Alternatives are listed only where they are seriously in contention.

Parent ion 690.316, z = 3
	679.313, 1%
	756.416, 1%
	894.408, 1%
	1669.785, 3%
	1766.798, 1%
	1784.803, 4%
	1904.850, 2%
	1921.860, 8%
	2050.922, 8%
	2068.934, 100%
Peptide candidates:
  FHDFLGDSWGILFSHPR + a calcium ion in place of two protons (+37.947 Da) (site open) [tentative, 40%]
Annotated peaks:
	679.313, 1% (?)
	756.416, 1% (y6)
	894.408, 1% (?)
	1669.785, 3% (y14)
	1766.798, 1% (y15-H2O)
	1784.803, 4% (y15)
	1904.850, 2% (y16-NH3)
	1921.860, 8% (y16)
	2050.922, 8% (?)
	2068.934, 100% (prec)

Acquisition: Species sampled: Homo sapiens. Conditions of this sample: strain: Caco-2; material: cells. The peptides come from proteins digested with trypsin. The measurements were made on Q Exactive. The peak lists were processed by MaxQuant, which moves fragments of known charge to their 1+ m/z.